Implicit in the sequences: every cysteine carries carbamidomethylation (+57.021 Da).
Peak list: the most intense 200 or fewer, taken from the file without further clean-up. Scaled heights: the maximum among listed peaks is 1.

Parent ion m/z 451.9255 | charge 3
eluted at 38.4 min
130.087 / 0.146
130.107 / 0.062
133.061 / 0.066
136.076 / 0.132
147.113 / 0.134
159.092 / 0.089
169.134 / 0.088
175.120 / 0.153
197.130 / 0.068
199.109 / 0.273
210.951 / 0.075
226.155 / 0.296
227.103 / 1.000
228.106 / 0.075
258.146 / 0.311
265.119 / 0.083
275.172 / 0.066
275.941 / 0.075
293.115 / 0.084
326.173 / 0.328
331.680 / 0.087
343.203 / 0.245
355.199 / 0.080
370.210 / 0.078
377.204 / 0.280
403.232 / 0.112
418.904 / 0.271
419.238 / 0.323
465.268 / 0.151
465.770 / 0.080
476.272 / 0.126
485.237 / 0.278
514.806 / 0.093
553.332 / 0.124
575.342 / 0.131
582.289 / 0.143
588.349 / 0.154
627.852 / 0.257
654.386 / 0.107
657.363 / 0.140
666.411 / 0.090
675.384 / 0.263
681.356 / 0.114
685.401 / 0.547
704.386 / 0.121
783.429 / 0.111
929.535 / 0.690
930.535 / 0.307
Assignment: VPEVPKEVVTEK (near certain, 99%)
Modifications: none; Molecular formula: C61H104N14O20; Monoisotopic mass: 1352.7551 Da; Precursor error: -0.3 ppm; Backbone bonds with an ion: 9 of 11; From protein: Titin (Ttn, A2ASS6); Position in protein: 12409-12420
Ions assigned: 130.087 y1-NH3+, 147.113 y1+, 169.134 a2+, 197.130 b2+, 258.146 y2-H2O+, 326.173 b3+, 355.199 internal PKE, 377.204 y3+, 418.904 y11+++, 419.238 y11+++ 13C, 465.268 y8++, 465.770 y8++ 13C, 476.272 y4+, 514.806 y9++, 575.342 y5+, 627.852 y11++, 654.386 internal PKEVVT, 704.386 y6+, 929.535 y8+, 930.535 y8+ 13C

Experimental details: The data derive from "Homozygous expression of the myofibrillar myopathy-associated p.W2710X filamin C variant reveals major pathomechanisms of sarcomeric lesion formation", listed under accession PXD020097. Species: Mus musculus. Sample conditions: material: soleus muscle fiber sarcoplasm, laser-microdissected; extract: tryptic digest. Enzyme: trypsin. The instrument used was Q Exactive.